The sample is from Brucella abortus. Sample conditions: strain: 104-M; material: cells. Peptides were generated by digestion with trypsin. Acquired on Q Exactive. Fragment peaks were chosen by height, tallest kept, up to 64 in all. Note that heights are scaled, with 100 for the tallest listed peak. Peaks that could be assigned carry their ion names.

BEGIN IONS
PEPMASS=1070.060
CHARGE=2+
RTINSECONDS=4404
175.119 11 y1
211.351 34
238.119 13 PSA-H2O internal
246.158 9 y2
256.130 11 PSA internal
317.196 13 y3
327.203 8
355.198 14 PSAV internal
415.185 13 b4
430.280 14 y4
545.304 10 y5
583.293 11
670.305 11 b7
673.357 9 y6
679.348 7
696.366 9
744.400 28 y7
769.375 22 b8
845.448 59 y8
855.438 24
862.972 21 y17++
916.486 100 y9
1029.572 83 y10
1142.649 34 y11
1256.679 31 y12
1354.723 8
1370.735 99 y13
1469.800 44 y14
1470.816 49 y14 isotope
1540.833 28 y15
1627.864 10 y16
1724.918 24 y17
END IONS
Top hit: IDADPSAVNNLLATAQDIAAR (prob. 0.99)
Modified residues: none
Monoisotopic mass: 2138.0968 Da
Bond coverage: 17 of 20
Taxon: Brucella abortus
Observed mass: 2138.105 Da